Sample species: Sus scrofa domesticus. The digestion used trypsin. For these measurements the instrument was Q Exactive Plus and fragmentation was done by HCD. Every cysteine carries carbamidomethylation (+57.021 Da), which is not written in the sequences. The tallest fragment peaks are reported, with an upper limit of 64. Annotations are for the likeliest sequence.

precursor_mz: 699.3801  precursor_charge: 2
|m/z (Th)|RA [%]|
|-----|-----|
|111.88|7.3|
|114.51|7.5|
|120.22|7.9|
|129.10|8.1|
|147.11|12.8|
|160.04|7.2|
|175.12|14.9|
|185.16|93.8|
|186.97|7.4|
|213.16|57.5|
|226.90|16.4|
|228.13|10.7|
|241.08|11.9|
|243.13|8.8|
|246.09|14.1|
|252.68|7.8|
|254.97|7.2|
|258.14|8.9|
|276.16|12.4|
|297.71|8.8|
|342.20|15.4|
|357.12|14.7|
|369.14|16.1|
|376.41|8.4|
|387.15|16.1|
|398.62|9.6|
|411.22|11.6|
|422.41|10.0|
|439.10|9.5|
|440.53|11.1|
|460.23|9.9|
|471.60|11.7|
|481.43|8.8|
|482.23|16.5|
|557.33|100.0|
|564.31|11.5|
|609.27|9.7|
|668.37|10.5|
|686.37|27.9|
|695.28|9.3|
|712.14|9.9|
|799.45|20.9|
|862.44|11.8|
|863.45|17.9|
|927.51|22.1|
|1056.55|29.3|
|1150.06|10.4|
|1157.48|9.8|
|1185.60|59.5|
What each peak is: y1 (147.11), y2 (276.16), y5 (557.33), y6 (686.37), y7 (799.45), y8 (927.51), y9 (1056.55), y10 (1185.60), b2 (213.16), b3 (342.20), y1-H2O (129.10), y2-H2O (258.14), y6-H2O (668.37), a2 (185.16), int IE (243.13), int EEQ-H2O (369.14), int EEQ (387.15), int LEPA (411.22)
Best match: VIEEQLEPALEK (99%)
Modifications: none | Formula: C62H104N14O22 | Monoisotopic mass: 1396.7450 Da | Mass error: +0.5 ppm | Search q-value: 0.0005 | Precursor neutral mass: 1396.746 Da | Residues whose order the peaks leave open: V1-I2, P8-L10